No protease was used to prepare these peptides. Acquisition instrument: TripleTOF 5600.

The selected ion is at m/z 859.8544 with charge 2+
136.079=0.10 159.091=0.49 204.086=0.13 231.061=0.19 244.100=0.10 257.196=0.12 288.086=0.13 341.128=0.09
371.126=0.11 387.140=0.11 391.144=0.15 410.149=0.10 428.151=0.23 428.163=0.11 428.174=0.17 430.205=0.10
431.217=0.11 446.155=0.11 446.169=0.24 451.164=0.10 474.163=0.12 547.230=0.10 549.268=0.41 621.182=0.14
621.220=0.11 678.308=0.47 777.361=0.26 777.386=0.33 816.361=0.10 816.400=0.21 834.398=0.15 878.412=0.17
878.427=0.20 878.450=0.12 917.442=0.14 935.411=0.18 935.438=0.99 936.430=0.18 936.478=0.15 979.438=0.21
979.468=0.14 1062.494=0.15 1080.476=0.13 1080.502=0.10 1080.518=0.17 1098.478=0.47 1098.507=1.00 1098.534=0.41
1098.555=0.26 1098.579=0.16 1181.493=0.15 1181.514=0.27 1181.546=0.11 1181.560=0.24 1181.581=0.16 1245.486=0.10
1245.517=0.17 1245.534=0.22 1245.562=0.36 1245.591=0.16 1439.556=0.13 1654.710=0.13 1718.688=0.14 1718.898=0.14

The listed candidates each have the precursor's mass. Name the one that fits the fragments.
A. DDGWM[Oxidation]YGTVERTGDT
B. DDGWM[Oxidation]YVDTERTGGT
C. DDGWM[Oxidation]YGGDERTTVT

The answer is DDGWM[Oxidation]YGTVERTGDT, option A.

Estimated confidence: high
Fragment matches: 549.268 [y5] | 678.308 [y6] | 777.386 [y7] | 878.427 [y8] | 935.438 [y9] | 1098.507 [y10] | 1245.534 [y11] | 231.061 [b2] | 288.086 [b3] | 474.163 [b4] | 917.442 [y9-H2O] | 1080.502 [y10-H2O] | 1181.546 [y11-CH4SO] | 446.169 [a4] | 391.144 [internal GWM[Oxidation]] | 430.205 [internal RTGD] | 159.091 [immonium W]